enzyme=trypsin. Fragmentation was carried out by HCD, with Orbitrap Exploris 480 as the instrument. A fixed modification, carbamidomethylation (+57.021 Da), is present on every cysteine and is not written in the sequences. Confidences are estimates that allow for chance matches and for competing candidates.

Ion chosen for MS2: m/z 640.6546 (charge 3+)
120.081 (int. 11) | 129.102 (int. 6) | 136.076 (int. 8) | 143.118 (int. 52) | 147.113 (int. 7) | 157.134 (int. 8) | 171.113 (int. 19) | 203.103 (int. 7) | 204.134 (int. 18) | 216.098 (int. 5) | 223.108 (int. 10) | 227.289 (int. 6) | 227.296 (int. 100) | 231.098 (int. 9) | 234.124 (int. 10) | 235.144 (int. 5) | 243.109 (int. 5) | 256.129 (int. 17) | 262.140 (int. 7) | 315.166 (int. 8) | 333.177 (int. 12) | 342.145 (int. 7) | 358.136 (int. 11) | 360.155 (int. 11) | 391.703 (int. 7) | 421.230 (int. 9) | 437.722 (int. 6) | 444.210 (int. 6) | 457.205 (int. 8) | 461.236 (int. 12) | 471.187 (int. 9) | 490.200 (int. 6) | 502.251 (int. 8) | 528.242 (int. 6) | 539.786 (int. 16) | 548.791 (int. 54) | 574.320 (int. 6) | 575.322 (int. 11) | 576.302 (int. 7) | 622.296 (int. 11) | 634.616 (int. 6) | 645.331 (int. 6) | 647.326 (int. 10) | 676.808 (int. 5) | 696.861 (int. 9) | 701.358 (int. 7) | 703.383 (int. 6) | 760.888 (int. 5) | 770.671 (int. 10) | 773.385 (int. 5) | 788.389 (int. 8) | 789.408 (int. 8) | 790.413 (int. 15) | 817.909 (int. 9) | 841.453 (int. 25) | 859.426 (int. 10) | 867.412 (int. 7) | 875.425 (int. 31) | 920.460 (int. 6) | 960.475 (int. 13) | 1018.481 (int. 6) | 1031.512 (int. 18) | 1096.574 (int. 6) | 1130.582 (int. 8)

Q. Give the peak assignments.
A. {"a2": 143.118, "y16^2": 875.425, "b2": 171.113, "y10": 1031.512, "int(ASP)": 256.129, "b9": 960.475, "int(DNQ)": 358.136, "y12^2": 647.326, "y8": 859.426, "y13^2": 696.861, "y15^2": 817.909, "immonium Y": 136.076, "y11": 1130.582, "int(VDNQ)": 457.205, "y7": 788.389, "y6": 701.358, "y1": 147.113, "y2": 262.140, "b5": 528.242, "y1-H2O": 129.102, "y14^2": 760.888}

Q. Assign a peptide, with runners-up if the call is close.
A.
1) AVDNQVYVATASPARDDK	99%

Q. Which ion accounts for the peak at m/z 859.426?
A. The peak at m/z 859.426 is the ion y8, which here means the last 8 residues (ASPARDDK), charge 1+.